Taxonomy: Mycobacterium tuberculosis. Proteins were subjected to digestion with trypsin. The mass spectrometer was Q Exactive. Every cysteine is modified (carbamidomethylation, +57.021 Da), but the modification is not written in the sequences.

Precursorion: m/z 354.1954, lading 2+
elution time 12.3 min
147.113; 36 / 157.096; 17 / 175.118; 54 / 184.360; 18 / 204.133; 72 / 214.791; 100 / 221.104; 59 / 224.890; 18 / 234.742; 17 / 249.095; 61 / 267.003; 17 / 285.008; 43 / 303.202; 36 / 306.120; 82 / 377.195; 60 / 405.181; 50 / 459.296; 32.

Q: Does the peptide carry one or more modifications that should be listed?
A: Yes. To be listed: cyclisation to pyroglutamate on the N-terminus.

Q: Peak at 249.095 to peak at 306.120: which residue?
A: Observed 57.025, residue mass 57.021, matched to glycine (G).

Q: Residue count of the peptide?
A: A total of 7 residues.

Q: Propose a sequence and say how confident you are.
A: [Gln->pyro-Glu]-QHGVVGK (99%)

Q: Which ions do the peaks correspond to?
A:
306.120  b3
204.133  y2
249.095  b2
377.195  a4
221.104  a2
405.181  b4
147.113  y1
303.202  y3
459.296  y5
157.096  internal-GV